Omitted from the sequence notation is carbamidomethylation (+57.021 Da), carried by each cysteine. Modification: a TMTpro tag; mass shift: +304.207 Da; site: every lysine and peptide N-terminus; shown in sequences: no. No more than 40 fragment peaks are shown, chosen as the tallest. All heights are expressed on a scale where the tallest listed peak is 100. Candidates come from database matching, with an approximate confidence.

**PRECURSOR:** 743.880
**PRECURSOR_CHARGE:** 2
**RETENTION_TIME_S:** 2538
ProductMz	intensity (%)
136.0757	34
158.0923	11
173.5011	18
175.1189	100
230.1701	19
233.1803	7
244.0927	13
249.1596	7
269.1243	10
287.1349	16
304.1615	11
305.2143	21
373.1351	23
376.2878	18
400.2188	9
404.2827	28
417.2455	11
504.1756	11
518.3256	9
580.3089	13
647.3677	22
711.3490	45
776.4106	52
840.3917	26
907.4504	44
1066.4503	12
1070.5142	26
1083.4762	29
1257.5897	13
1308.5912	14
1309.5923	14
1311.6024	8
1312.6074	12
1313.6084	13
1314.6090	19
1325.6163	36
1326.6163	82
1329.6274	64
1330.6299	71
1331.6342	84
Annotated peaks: 136.0757 -> imm(Y), 158.0923 -> y1-NH3, 175.1189 -> y1, 244.0927 -> int. NE, 287.1349 -> y2-NH3, 304.1615 -> y2, 305.2143 -> whole tag, 373.1351 -> int. NEE, 376.2878 -> a1, 400.2188 -> y3-NH3, 404.2827 -> b1, 417.2455 -> y3, 504.1756 -> int. NEEM, 518.3256 -> b2, 580.3089 -> y4, 647.3677 -> b3, 711.3490 -> y5, 776.4106 -> b4, 840.3917 -> y6, 907.4504 -> b5, 1066.4503 -> y8-NH3, 1070.5142 -> b6, 1083.4762 -> y8
Rank 1: VNEEMYIER
Confidence: secure, 99%
Modifications: only the fixed ones; Molecular formula: C58[13C]7H104N14[15N]2O21S; Calculated monoisotopic mass: 1485.7458 Da; Intensity explained: 54%; Bond coverage: 8 of 8; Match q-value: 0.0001; Neutral mass: 1485.745 Da

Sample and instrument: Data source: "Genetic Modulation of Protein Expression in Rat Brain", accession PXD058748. In terms of species, the sample is from Rattus norvegicus. Sample conditions: material: whole brain. The proteins had been digested by trypsin. Tandem mass spectra were obtained on Orbitrap Fusion by means of HCD fragmentation.